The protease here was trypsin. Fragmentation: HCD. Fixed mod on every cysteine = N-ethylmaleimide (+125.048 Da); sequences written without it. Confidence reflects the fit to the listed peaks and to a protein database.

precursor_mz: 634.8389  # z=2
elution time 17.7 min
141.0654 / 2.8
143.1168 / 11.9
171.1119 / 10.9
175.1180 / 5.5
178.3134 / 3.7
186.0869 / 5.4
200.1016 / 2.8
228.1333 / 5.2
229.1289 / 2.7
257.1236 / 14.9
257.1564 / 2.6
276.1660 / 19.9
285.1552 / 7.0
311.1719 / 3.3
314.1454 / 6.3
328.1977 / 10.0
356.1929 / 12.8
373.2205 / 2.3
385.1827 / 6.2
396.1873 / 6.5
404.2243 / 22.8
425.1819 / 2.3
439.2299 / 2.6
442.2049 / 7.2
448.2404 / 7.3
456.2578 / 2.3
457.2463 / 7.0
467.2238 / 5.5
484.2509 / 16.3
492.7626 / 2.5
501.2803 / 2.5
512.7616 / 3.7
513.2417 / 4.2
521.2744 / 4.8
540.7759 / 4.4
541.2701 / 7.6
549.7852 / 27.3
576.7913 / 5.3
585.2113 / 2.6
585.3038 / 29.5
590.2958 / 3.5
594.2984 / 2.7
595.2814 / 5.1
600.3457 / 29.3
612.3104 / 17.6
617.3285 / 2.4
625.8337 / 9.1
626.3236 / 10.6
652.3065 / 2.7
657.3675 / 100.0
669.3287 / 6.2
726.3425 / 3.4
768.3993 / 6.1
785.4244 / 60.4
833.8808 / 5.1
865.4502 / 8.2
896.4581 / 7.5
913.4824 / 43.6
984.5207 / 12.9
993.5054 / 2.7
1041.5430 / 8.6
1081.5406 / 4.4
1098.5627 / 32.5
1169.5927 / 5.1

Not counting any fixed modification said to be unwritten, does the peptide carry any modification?
The answer is no.

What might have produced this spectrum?
VAGGAQQGPVQTR
P(correct): 99%

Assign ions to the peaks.
657.3675: y6, 785.4244: y7, 913.4824: y8, 1098.5627: y11, 585.3038: y12 2+, 600.3457: y5, 549.7852: y11 2+, 404.2243: y3, 276.1660: y2, 612.3104: b7, 484.2509: b6, 257.1236: internal-QQ, 984.5207: y9, 356.1929: b5, 143.1168: a2, 171.1119: b2, 626.3236: precursor-NH3 2+, 328.1977: a5, 625.8337: precursor-H2O 2+, 1041.5430: y10, 865.4502: b10, 541.2701: y11-NH3 2+, 896.4581: y8-NH3, 448.2404: y8-H2O 2+, 457.2463: y8 2+, 285.1552: b4, 314.1454: internal-QQG, 385.1827: internal-GAQQ, 669.3287: b8, 768.3993: y7-NH3, 175.1180: y1, 467.2238: b6-NH3, 186.0869: internal-QG, 576.7913: y12-NH3 2+, 228.1333: b3, 595.2814: b7-NH3, 1169.5927: y12, 521.2744: y10 2+, 540.7759: y11-H2O 2+, 1081.5406: y11-NH3, 512.7616: y10-NH3 2+, 200.1016: internal-AQ, 993.5054: b11, 229.1289: internal-QQ-CO, 594.2984: b7-H2O, 652.3065: b8-NH3, 492.7626: y9 2+, 456.2578: a6

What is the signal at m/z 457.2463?
The peak at m/z 457.2463 is the ion y8 2+, which here means the last 8 residues (QQGPVQTR), charge 2+.

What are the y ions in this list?
y1, y2, y3, y5, y6, y7, y8, y9, y10, y11 and y12.